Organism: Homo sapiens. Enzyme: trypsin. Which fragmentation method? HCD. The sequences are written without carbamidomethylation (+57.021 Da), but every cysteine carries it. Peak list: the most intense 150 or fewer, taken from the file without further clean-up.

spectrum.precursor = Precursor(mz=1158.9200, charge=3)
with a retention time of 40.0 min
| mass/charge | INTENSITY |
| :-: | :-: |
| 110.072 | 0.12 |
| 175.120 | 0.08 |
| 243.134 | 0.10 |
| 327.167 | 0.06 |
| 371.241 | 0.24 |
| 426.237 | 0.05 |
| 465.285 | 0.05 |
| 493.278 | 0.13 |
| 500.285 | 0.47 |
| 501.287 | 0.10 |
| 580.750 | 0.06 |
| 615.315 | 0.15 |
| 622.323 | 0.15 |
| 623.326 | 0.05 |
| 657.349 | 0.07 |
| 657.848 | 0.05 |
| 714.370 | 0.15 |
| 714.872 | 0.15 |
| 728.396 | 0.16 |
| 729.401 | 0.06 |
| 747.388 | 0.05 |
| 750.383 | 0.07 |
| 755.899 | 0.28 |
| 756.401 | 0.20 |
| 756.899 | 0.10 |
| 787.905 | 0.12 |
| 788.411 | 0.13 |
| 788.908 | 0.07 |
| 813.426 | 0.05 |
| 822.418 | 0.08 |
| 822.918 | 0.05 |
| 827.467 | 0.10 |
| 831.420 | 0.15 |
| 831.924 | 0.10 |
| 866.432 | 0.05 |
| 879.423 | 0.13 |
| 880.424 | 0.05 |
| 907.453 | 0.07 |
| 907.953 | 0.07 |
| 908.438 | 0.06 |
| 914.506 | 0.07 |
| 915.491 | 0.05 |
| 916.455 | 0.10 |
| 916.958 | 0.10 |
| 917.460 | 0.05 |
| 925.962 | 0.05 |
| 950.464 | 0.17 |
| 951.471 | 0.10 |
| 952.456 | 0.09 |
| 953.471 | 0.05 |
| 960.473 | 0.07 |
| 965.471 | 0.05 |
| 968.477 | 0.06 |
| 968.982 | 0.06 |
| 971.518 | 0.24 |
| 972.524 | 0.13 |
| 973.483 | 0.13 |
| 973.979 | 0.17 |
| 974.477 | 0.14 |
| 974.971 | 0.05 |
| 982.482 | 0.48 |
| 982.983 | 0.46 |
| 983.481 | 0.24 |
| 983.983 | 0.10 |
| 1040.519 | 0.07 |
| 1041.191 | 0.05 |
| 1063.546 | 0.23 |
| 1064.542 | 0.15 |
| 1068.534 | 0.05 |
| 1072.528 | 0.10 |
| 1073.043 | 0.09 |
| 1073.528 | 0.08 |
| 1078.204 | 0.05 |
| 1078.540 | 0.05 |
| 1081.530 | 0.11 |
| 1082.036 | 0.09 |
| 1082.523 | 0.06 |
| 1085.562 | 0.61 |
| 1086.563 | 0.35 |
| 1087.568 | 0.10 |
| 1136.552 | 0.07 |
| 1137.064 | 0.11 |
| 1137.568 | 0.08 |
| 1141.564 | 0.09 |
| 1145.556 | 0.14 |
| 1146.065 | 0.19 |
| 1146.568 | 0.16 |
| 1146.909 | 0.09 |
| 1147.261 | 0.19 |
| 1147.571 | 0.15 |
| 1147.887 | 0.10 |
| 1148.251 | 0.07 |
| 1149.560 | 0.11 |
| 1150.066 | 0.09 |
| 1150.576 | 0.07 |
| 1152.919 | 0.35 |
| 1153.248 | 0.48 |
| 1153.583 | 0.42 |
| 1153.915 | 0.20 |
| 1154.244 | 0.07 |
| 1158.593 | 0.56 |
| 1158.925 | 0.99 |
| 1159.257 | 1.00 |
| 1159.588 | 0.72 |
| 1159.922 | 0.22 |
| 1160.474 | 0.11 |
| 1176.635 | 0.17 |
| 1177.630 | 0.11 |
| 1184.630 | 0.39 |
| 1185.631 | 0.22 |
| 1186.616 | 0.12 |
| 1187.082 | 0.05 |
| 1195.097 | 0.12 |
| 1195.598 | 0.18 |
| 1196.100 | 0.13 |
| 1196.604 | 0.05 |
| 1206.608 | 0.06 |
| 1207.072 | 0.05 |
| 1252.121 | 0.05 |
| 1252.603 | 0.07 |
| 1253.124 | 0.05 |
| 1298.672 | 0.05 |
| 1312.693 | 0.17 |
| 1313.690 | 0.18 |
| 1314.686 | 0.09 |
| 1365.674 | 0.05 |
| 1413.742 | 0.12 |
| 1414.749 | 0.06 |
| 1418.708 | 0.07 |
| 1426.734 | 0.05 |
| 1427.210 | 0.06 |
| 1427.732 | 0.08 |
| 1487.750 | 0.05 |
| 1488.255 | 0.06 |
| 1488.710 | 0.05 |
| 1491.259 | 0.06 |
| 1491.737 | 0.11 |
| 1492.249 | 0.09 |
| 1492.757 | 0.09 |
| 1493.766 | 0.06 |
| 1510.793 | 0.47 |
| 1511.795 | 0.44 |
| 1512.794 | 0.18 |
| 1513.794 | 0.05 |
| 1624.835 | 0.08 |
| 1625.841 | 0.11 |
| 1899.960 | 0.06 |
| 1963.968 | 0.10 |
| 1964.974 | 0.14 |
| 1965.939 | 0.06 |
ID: IEIHEQEAILHNFSSTNPTQVNGSVIDEPVR at M+1
How sure: 0.90
Not ruled out: -
Modifications: none | Share of listed intensity explained: 83% | From protein: Proliferation marker protein Ki-67 (MKI67, P46013) | Residues: 51-81 | Protein's organism: Homo sapiens | Residues whose order the peaks leave open: I1-E2, I3-H4, S15-T16, P29-V30
Peak annotations: 1159.257 p+++ 2nd isotope, 1158.925 p+++ isotope, 1159.588 p+++ 3rd isotope, 1085.562 y10, 1158.593 p+++, 982.482 b17++, 1153.248 p-NH3+++ isotope, 1510.793 y14, 500.285 y4, 982.983 b17++ isotope, 1511.795 y14 isotope, 1153.583 p-NH3+++ 2nd isotope, 1184.630 y11, 1086.563 y10 isotope, 1152.919 p-NH3+++, 755.899 y14++, 371.241 y3, 971.518 y9, 983.481 b17++ 2nd isotope, 1063.546 b9, 1185.631 y11 isotope, 1153.915 p-NH3+++ 3rd isotope, 756.401 y14++ isotope, 1146.065 b20++ isotope, 1313.690 b11, 1512.794 y14 2nd isotope, 1195.598 b21++ isotope, 950.464 b8, 1176.635 b10, 973.979 b17-H2O++ isotope, 1312.693 y12, 728.396 y6, 1146.568 b20++ 2nd isotope, 1064.542 b9 isotope, 714.370 b12++, 831.420 b14++, 615.315 y5, 622.323 b5, 714.872 b12++ isotope, 1145.556 b20++, 974.477 b17-H2O++ 2nd isotope, 1964.974 b17 isotope, 973.483 b17-H2O++, 1196.100 b21++ 2nd isotope, 972.524 y9 isotope, 493.278 b4, 879.423 b7, 788.411 b13++ isotope, 110.072 immonium H, 787.905 b13++, 1195.097 b21++, 1413.742 y13, 1177.630 b10 isotope, 1149.560 y21++, 1081.530 b19++, 1625.841 y15 isotope, 243.134 b2, 1963.968 b17, 1072.528 b19-H2O++, 916.958 b16-H2O++ isotope, 983.983 b17++ 3rd isotope, 501.287 y4 isotope, 1087.568 y10 2nd isotope, 951.471 b8 isotope, 831.924 b14++ isotope, 916.455 b16-H2O++, 756.899 y14++ 2nd isotope, 827.467 y7, 1082.036 b19++ isotope, 1150.066 y21++ isotope, 1314.686 b11 isotope, 1427.732 b12, 175.120 y1, 1624.835 y15, 822.418 b14-H2O++, 750.383 b6, 1136.552 b20-H2O++, 914.506 y8, 788.908 b13++ 2nd isotope, 1150.576 y21++ 2nd isotope, 657.349 b11++, 1488.255 b27++ isotope, 1899.960 y18, 1414.749 y13 isotope, 327.167 internal-PTQ, 729.401 y6 isotope, 747.388 y14-NH3++, 974.971 b17-H2O++ 3rd isotope, 1252.121 b22++, 1068.534 y10-NH3, 917.460 b16-H2O++ 2nd isotope, 880.424 b7 isotope, 465.285 a4, 623.326 b5 isotope, 822.918 b14-H2O++ isotope, 426.237 internal-PTQV, 1196.604 b21++ 3rd isotope, 657.848 b11++ isotope, 1513.794 y14 3rd isotope, 1487.750 b27++